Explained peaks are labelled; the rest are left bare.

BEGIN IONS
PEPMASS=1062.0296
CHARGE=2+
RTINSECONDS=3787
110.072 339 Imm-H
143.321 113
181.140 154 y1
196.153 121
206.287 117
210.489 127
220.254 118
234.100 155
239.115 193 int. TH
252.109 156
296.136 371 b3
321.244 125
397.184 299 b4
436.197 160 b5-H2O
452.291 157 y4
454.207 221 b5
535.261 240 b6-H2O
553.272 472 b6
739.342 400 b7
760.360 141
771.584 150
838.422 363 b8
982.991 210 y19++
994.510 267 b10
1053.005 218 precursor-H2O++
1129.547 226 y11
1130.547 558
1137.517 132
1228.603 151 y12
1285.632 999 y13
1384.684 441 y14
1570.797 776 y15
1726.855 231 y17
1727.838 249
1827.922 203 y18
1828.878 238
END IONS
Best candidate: GTHTGVWVGVSGSETSEALSR[Label:13C(6)] (almost certain)
Modifications: a heavy SILAC label on R21; Elemental formula: C83[13C]6H141N27O33; Monoisotopic mass: 2122.0386 Da; Bonds covered: 11 of 20; Observed mass: 2122.045 Da

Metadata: Taxonomy: Homo sapiens. Digestion was done with trypsin. Acquired on Q Exactive with HCD.